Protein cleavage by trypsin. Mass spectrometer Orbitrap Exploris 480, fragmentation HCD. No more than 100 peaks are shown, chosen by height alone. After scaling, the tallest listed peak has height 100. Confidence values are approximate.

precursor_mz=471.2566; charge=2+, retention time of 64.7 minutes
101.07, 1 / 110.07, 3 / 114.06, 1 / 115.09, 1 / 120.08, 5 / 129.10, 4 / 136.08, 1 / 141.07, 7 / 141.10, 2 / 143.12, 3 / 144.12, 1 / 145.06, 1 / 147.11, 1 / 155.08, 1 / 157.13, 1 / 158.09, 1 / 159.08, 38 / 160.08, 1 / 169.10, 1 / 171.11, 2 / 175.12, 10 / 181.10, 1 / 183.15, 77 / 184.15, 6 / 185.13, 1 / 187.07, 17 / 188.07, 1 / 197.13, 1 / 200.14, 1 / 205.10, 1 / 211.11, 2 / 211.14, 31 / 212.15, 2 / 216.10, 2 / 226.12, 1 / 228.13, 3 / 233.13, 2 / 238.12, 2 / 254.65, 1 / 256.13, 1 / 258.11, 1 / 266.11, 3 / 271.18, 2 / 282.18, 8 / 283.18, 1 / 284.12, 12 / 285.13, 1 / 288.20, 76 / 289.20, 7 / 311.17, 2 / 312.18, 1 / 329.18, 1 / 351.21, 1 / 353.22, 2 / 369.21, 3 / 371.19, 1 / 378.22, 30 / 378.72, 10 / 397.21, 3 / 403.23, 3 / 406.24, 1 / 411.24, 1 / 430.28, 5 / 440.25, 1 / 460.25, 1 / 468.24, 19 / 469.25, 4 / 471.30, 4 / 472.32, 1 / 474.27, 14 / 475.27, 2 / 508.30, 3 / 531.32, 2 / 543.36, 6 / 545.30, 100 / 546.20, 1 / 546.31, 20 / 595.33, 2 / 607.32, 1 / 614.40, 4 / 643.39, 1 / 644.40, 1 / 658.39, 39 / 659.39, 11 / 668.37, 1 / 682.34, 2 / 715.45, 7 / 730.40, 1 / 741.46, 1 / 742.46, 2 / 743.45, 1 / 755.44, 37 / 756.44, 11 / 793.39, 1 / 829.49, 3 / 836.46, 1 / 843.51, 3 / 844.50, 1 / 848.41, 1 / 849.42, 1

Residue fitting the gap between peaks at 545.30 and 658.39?
The two peaks differ by 113.09; this matches leucine or isoleucine (L/I), residue mass 113.08.

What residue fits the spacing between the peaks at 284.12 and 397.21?
Delta = 113.09; match: leucine or isoleucine (L/I) (residue mass 113.08).

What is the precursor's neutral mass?
The neutral mass is 940.499 Da, from (m/z − 1.00728) × 2.

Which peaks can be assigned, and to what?
141.10: internal-AP-28, 157.13: internal-IA-28, 158.09: y1-17, 159.08: a2, 160.08: a2 isotope, 169.10: internal-AP, 175.12: y1, 183.15: internal-PI-28, 184.15: internal-PI-28 isotope, 185.13: internal-IA, 187.07: b2, 188.07: b2 isotope, 211.14: internal-PI, 212.15: internal-PI isotope, 256.13: a3, 258.11: internal-AAD, 266.11: b3-18, 271.18: y2-17, 282.18: internal-API, 283.18: internal-API isotope, 284.12: b3, 285.13: b3 isotope, 288.20: y2, 289.20: y2 isotope, 353.22: internal-APIA, 369.21: a4, 371.19: internal-IAAD, 378.22: y7^2, 378.72: y7^2 isotope, 397.21: b4, 403.23: y3, 440.25: a5, 468.24: b5, 469.25: b5 isotope, 474.27: y4, 475.27: y4 isotope, 545.30: y5, 546.31: y5 isotope, 658.39: y6, 659.39: y6 isotope, 755.44: y7, 756.44: y7 isotope

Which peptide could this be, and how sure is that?
DAPIAADIR
Conf.: firm
Likely also present: LNTAIAAIR, 2+, precursor 471.79. Ions: 228.13: b2, 329.18: b3, 430.28: y4, 543.36: y5, 614.40: y6, 715.45: y7, 829.49: y8